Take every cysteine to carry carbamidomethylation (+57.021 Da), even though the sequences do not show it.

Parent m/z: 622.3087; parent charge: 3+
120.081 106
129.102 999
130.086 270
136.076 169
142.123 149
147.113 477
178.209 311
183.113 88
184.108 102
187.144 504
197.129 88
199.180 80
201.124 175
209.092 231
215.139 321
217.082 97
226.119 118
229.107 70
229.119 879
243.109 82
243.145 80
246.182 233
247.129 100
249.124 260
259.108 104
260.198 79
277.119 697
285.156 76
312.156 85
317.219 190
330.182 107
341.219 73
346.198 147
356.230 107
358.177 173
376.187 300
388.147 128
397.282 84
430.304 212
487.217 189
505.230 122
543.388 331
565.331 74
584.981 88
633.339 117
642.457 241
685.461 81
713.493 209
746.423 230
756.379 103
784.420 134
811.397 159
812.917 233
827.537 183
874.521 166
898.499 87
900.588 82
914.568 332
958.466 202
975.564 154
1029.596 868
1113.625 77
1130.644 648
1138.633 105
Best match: unassigned

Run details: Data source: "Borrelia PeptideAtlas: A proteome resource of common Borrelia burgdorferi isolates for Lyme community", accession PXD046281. Species sampled: Borreliella burgdorferi. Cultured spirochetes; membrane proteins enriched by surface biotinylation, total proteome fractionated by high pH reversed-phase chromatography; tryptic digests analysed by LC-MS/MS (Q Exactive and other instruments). Recorded for this sample: run type: fraction series; strain: B31-5A4; extract: total proteome, high pH reversed-phase fractionation; fraction: fraction 6.